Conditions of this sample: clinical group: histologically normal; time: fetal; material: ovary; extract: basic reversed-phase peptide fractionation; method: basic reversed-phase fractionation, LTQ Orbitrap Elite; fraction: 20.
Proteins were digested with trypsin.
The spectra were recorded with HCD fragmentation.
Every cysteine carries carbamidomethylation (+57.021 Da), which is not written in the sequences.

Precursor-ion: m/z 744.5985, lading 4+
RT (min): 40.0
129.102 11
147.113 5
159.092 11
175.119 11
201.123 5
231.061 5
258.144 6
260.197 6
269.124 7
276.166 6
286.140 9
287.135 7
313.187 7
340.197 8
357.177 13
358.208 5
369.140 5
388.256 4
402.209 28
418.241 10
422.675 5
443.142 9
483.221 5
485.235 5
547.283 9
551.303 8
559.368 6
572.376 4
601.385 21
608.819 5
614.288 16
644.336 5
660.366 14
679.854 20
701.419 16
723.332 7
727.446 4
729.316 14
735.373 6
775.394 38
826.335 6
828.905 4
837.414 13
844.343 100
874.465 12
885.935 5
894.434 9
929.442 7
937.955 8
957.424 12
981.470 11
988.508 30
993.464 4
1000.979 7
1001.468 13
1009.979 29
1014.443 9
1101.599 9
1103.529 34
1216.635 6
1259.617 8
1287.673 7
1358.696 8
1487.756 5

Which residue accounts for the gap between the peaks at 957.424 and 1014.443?
The match is glycine (G): gap 57.019, residue mass 57.021.

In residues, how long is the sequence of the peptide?
Residue count: 27.

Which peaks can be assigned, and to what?
ion	m/z
y1	147.113
y4	559.368
y8	988.508
y9	1101.599
y9(2+)	551.303
y10	1216.635
y10(2+)	608.819
y11	1287.673
y11(2+)	644.336
y12	1358.696
y12(2+)	679.854
y13	1487.756
y14(2+)	837.414
y15(2+)	894.434
y16(2+)	937.955
y17(2+)	981.470
y18(2+)	1009.979
b4	402.209
b6	614.288
b7	729.316
b8	844.343
b8(2+)	422.675
b9	957.424
b10	1014.443
y1-H2O	129.102
y2-NH3	258.144
y13-H2O(2+)	735.373
y14-NH3(2+)	828.905
y16-NH3(2+)	929.442
y18-H2O(2+)	1000.979
y18-NH3(2+)	1001.468
b8-H2O	826.335
int(DD)	231.061
int(DLG)	286.140
int(ADLG)	357.177
int(PDDD)	443.142
Imm-W	159.092

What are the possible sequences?
RSASPDDDLGSSNWEAADLGNEERKQK, almost certain

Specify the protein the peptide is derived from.
Small acidic protein (SMAP, O00193), residues 14 to 40.

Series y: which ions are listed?
y1, y4, y8, y9, y10, y11, y12, y13, y14, y15, y16, y17 and y18.